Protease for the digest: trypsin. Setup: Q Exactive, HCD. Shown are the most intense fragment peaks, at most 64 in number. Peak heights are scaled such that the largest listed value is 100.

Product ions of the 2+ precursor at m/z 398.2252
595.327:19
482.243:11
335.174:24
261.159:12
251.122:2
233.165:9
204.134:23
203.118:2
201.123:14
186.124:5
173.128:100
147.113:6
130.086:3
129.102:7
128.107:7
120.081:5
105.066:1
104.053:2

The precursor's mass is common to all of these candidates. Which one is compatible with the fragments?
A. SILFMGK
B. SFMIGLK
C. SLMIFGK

Select A (SILFMGK).

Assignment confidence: 99%
Ion assignments: y(1) at 147.113; y(2) at 204.134; y(3) at 335.174; y(4) at 482.243; y(5) at 595.327; b(2) at 201.123; y(1)-18 at 129.102; y(1)-17 at 130.086; y(2)-18 at 186.124; a(2) at 173.128; LF-28 internal at 233.165; LF internal at 261.159; imm M at 104.053; imm F at 120.081